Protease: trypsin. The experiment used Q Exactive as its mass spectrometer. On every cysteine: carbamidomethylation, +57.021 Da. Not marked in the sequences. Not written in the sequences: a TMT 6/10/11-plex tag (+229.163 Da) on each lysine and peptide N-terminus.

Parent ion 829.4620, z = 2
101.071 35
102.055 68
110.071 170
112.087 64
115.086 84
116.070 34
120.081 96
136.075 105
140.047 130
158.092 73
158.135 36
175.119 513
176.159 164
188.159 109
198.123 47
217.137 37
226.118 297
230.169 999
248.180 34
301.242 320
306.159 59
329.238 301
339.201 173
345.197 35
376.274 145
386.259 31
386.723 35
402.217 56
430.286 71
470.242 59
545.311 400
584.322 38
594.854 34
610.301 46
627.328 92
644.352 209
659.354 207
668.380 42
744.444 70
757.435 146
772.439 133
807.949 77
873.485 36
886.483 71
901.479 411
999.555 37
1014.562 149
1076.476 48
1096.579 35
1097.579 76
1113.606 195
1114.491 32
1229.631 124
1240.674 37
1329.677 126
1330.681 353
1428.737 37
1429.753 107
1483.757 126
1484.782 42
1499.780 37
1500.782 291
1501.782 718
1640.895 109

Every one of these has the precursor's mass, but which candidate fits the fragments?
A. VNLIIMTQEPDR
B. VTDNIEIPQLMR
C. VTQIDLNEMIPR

B fits best. Tally of matched b and y ions: 3 for A, 15 for B and 4 for C.

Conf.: 0.99
Peak identities:
175.119: y1
306.159: y2
644.352: y5
757.435: y6
886.483: y7
999.555: y8
1113.606: y9
1329.677: y11
329.238: b1
430.286: b2
545.311: b3
659.354: b4
772.439: b5
901.479: b6
1014.562: b7
158.092: y1-17
402.217: y3-17
627.328: y5-17
1096.579: y9-17
301.242: a1
744.444: a5
873.485: a6
339.201: int. IPQ
470.242: int. PQLM
101.071: Imm-Q
102.055: Imm-E
112.087: Imm-R-17
230.169: intact tag